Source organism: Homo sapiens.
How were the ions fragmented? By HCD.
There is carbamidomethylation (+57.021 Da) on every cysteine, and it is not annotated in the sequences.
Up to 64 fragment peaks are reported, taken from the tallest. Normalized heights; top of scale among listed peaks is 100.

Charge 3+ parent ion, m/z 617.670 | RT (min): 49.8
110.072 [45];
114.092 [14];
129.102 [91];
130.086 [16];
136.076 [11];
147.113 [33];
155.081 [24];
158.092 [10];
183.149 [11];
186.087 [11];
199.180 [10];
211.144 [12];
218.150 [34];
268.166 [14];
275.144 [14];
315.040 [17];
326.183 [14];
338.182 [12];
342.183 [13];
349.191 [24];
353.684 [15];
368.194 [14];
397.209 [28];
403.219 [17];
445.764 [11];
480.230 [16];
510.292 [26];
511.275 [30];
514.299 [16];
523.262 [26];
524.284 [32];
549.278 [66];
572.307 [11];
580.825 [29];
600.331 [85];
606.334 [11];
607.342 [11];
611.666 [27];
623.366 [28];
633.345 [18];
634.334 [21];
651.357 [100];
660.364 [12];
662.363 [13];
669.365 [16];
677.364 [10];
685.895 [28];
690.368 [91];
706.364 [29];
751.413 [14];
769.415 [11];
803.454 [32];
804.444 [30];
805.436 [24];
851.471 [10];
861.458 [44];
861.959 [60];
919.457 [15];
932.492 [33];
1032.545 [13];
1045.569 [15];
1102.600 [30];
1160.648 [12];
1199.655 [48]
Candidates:
* KNATVHPGLELPLMMAK picked at isotope +1	90%
Modified residues: none
Molecular formula: C82H140N22O22S2
Calculated monoisotopic mass: 1848.9954 Da
Backbone bonds with an ion: 13 of 16
Taxon: Homo sapiens
Precursor neutral mass: 1849.988 Da (M+1 peak)
Order not shown by the fragments: A3-V5, P12-L13
Identified fragments: [(110.072, "imm. H"), (129.102, "y1-H2O"), (130.086, "y1-NH3"), (147.113, "y1"), (155.081, "internal PG"), (158.092, "internal NA-CO"), (183.149, "internal LP-CO"), (186.087, "internal NA"), (211.144, "internal LP"), (218.150, "y2"), (268.166, "internal PGL"), (326.183, "b6++"), (338.182, "internal TVH"), (342.183, "internal PLM"), (349.191, "y3"), (397.209, "internal PGLE"), (403.219, "b8++"), (480.230, "y4"), (510.292, "internal PGLEL"), (514.299, "b5"), (524.284, "b10++"), (572.307, "b11-NH3++"), (580.825, "b11++"), (600.331, "y11++"), (607.342, "internal PGLELP"), (611.666, "precursor-NH3+++"), (623.366, "a6"), (633.345, "b6-H2O"), (634.334, "b6-NH3"), (651.357, "b6"), (685.895, "b13++"), (690.368, "y6"), (751.413, "b14++"), (803.454, "y7"), (804.444, "y15++"), (805.436, "b8"), (861.458, "y16++"), (861.959, "y16++ iso1"), (932.492, "y8"), (1102.600, "y10"), (1160.648, "b11"), (1199.655, "y11")]